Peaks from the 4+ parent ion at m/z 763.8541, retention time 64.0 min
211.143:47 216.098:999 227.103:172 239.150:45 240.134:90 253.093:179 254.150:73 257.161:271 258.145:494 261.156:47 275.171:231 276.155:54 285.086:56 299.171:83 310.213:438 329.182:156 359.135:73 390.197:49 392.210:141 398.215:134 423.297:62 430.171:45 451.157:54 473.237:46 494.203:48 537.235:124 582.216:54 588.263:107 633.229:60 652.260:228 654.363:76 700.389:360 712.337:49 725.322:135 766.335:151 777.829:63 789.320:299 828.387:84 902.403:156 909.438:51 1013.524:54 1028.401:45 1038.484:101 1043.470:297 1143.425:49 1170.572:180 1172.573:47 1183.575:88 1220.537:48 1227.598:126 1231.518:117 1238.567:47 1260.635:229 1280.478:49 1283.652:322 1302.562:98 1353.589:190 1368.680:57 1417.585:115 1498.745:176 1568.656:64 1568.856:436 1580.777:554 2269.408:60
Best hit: SQLEAERDNLASALHDAEEALHDM[+15.9949]DQK
Estimated probability: 99%
Runners-up: -
Mods: oxidation on M24 | Calculated monoisotopic mass: 3051.3840 Da | Precursor error: +1.1 ppm | Intensity explained: 51% | Cleavages seen: 14 of 26 | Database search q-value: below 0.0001 | Neutral mass: 3051.387 Da
Identified fragments:
ion	m/z
b2	216.098
y2-NH3	258.145
y6	789.320
b9	1043.470
y2-H2O	257.161
y2	275.171
y5	652.260
y12-CH4SO	1353.589
internal HD	253.093
b14	1498.745
b3	329.182
y7	902.403
y6-CH4SO	725.322
b11	1227.598
y4	537.235
y10	1231.518
y12	1417.585
y5-CH4SO	588.263
y9-CH4SO	1038.484
y11	1302.562
internal NLA	299.171
y13++	777.829
y8-CH4SO	909.438
y3	390.197
y11-CH4SO	1238.567
y4-CH4SO	473.237

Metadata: Sample origin: Schistosoma mansoni. Recorded for this sample: material: esophageal fragment; time: adult, 45 days after mouse infection. The enzyme used for digestion was trypsin.